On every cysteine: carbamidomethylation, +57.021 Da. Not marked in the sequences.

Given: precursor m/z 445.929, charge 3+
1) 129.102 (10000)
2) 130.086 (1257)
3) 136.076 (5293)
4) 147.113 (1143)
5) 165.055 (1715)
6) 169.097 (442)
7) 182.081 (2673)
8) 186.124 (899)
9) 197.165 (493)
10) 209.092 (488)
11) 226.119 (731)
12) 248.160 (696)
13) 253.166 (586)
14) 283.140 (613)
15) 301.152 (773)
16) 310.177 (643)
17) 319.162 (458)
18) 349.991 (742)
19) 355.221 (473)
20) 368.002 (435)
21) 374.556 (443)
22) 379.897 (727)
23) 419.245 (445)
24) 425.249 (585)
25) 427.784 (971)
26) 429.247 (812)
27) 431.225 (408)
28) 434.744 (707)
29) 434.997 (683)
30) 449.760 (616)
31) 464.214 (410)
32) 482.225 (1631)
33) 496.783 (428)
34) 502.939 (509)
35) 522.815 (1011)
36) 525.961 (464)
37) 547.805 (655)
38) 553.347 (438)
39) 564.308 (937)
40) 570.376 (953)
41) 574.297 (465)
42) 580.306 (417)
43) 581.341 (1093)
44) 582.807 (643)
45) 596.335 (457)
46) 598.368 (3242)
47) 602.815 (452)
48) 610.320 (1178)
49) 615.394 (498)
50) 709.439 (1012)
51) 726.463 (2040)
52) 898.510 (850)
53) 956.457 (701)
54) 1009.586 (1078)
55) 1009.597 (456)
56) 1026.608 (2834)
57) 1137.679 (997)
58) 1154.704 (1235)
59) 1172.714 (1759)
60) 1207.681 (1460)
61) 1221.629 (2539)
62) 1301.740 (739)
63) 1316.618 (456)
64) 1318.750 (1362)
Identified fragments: 136.076 = immonium Y, 182.081 = y1, 301.152 = internal KGD, 310.177 = y2, 355.221 = b6-17^2+, 427.784 = b7^2+, 429.247 = internal KKGD, 464.214 = y4-18, 482.225 = y4, 547.805 = y9^2+, 570.376 = a5, 581.341 = b5-17, 598.368 = b5, 610.320 = y5, 709.439 = b6-17, 726.463 = b6, 1009.586 = b9-17, 1026.608 = b9, 1137.679 = b10-17, 1154.704 = b10, 1207.681 = y10
Proposed peptide: KLRAEKKGDKY (confident, 99%)
Mods: none
Elemental formula: C59H102N18O17
Calculated monoisotopic mass: 1334.7670 Da
Share of listed intensity explained: 43%
Precursor neutral mass: 1334.765 Da
Specificity: one end was not made by the enzyme
Order not fixed by the main ion series: R3-E5, G8-D9

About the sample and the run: The analysed material came from Caenorhabditis elegans. Cleavage enzyme: chymotrypsin.